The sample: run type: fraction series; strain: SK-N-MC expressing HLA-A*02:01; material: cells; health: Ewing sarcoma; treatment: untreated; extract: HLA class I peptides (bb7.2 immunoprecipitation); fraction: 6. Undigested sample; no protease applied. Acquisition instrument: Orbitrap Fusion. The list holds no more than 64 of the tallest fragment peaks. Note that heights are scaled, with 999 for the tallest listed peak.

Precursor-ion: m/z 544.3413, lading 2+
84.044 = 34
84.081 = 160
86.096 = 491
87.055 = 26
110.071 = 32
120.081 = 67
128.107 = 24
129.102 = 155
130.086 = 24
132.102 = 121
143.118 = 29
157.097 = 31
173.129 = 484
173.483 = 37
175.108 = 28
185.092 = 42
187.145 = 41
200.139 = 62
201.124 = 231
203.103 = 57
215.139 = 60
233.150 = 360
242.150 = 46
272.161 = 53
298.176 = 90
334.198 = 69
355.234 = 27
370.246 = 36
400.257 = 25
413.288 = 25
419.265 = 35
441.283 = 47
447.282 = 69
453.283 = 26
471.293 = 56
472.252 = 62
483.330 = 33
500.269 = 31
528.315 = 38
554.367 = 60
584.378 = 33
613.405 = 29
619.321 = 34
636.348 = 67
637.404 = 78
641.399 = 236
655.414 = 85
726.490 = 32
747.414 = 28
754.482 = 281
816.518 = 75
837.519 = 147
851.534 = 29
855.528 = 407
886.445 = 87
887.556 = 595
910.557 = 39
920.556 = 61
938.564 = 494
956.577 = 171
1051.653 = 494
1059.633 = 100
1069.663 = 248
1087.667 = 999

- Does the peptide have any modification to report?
  No, none to report.

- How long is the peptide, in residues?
  11 residues in total.

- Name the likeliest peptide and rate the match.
    SIAKAGILTTL | 99%

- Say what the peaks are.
  Imm-K-NH3: 84.081
Imm-L/I: 86.096
y1: 132.102
a2: 173.129
int. TT-CO: 175.108
int. TT-H2O: 185.092
int. AK: 200.139
b2: 201.124
int. TT: 203.103
y2-H2O: 215.139
y2: 233.150
int. AGI: 242.150
b3: 272.161
y3: 334.198
int. AGIL: 355.234
int. KAGI: 370.246
b4: 400.257
b9-H2O^2: 419.265
y4: 447.282
b5-H2O: 453.283
b5: 471.293
b6: 528.315
a7: 613.405
b7: 641.399
a8: 726.490
b8: 754.482
y8: 816.518
b9-H2O: 837.519
b9: 855.528
y9: 887.556
b10-H2O: 938.564
b10: 956.577
p: 1087.667

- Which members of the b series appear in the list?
  b2, b3, b4, b5, b6, b7, b8, b9 and b10.

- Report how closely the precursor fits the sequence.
  Calculated m/z 544.3397 implies an error of +2.9 ppm.